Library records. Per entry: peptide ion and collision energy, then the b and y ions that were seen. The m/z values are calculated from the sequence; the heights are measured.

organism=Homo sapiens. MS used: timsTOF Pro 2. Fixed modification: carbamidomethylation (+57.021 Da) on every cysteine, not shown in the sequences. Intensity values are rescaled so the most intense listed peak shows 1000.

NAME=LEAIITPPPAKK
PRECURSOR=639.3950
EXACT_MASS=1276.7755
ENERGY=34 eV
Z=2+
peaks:
243.134 (529) (b2)
314.171 (679) (b3)
427.255 (483) (b4)
443.298 (375) (y4)
540.339 (500) (b5)
540.350 (529) (y5)
637.403 (783) (y6)
641.387 (442) (b6)
738.440 (367) (b7)
738.451 (729) (y7)
851.535 (1000) (y8)
964.619 (213) (y9)
1035.656 (367) (y10)
$$$$

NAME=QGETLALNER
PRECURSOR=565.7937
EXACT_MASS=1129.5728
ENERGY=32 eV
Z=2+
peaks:
315.130 (163) (b3)
416.178 (176) (b4)
418.204 (82) (y3)
529.262 (308) (b5)
531.289 (267) (y4)
602.326 (1000) (y5)
715.410 (252) (y6)
816.457 (358) (y7)
945.500 (252) (y8)
1002.521 (156) (y9)
$$$$

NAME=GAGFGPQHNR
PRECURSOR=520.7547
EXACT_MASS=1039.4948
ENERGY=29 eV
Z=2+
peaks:
426.221 (729) (y3)
651.332 (371) (y5)
708.354 (1000) (y6)
855.422 (698) (y7)
912.443 (648) (y8)
$$$$

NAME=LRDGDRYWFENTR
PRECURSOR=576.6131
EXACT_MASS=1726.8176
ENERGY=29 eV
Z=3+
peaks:
519.252 (400) (y4)
557.268 (103) (b5)
586.286 (1000) (y8++)
666.321 (334) (y5)
672.310 (924) (y10++)
726.836 (307) (b11++)
729.823 (931) (y11++)
852.400 (500) (y6)
876.432 (307) (b7)
$$$$

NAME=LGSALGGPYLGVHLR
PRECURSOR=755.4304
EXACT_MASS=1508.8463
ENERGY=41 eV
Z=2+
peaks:
258.145 (1000) (b3)
329.182 (707) (b4)
425.262 (712) (y3)
442.266 (626) (b5)
524.330 (429) (y4)
556.309 (667) (b7)
581.352 (924) (y5)
694.436 (212) (y6)
816.425 (606) (b9)
857.499 (631) (y7)
954.552 (465) (y8)
1011.573 (202) (y9)
1068.595 (530) (y10)
1181.679 (550) (y11)
1222.658 (268) (b13)
1252.716 (258) (y12)
$$$$

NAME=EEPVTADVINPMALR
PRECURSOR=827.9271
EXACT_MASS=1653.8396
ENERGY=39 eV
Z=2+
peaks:
455.214 (388) (b4)
490.281 (564) (y4)
556.261 (479) (b5)
587.333 (427) (y5)
627.298 (401) (b6)
701.376 (1000) (y6)
814.460 (310) (y7)
841.394 (655) (b8)
913.529 (396) (y8)
954.478 (461) (b9)
1028.556 (793) (y9)
1068.521 (306) (b10)
1099.593 (547) (y10)
1200.641 (461) (y11)
1299.709 (207) (y12)
1396.762 (345) (y13)
$$$$

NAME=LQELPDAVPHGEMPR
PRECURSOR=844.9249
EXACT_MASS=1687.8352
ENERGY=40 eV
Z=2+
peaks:
242.150 (950) (b2)
272.172 (1000) (y2)
371.193 (988) (b3)
484.277 (727) (b4)
581.329 (851) (b5)
589.276 (633) (y5)
696.356 (565) (b6)
767.393 (652) (b7)
823.388 (1000) (y7)
866.462 (267) (b8)
922.456 (373) (y8)
1108.520 (764) (y10)
1157.595 (472) (b11)
1205.573 (758) (y11)
1417.678 (534) (b13)
1447.700 (528) (y13)
$$$$

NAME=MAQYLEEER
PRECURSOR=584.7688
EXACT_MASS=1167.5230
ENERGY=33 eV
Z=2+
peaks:
304.162 (604) (y2)
331.143 (570) (b3)
433.204 (448) (y3)
494.207 (692) (b4)
562.247 (668) (y4)
607.291 (1000) (b5)
675.331 (832) (y5)
838.394 (552) (y6)
966.453 (541) (y7)
1037.490 (762) (y8)
$$$$

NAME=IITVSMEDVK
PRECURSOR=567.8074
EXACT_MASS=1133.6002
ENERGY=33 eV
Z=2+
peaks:
246.181 (441) (y2)
328.223 (563) (b3)
490.251 (613) (y4)
514.324 (420) (b5)
621.291 (420) (y5)
708.323 (803) (y6)
774.407 (466) (b7)
807.392 (416) (y7)
908.439 (1000) (y8)
1021.523 (555) (y9)
$$$$

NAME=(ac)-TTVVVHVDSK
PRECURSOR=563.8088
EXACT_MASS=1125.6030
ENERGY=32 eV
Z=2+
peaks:
349.172 (993) (y3)
448.240 (377) (y4)
585.299 (181) (y5)
684.367 (1000) (y6)
778.446 (652) (b7)
783.436 (862) (y7)
882.504 (674) (y8)
893.473 (515) (b8)
980.505 (797) (b9)
983.552 (659) (y9)
$$$$

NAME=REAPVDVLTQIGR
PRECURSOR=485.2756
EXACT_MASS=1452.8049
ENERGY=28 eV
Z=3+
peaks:
344.211 (126) (y6++)
345.224 (245) (y3)
357.188 (140) (b3)
473.283 (134) (y4)
553.309 (198) (b5)
574.331 (1000) (y5)
668.336 (546) (b6)
687.415 (171) (y6)
767.405 (538) (b7)
786.483 (179) (y7)
880.489 (107) (b8)
901.510 (120) (y8)
$$$$

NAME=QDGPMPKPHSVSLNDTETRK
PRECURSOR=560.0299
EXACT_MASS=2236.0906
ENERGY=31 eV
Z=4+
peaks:
267.156 (1000) (y4++)
317.680 (869) (y5++)
375.193 (706) (y6++)
404.262 (529) (y3)
488.757 (597) (y8++)
529.208 (348) (b5)
532.273 (366) (y9++)
533.304 (625) (y4)
538.253 (543) (b10++)
625.323 (557) (y11++)
626.260 (471) (b6)
631.303 (475) (b12++)
634.352 (339) (y5)
742.379 (806) (y13++)
749.379 (729) (y6)
754.355 (448) (b7)
806.426 (466) (y14++)
851.408 (262) (b8)
854.952 (625) (y15++)
863.422 (375) (y7)
917.425 (276) (b17++)
976.506 (801) (y8)
988.467 (489) (b9)
1063.538 (204) (y9)
1075.499 (181) (b10)
1162.606 (385) (y10)
1249.638 (385) (y11)
$$$$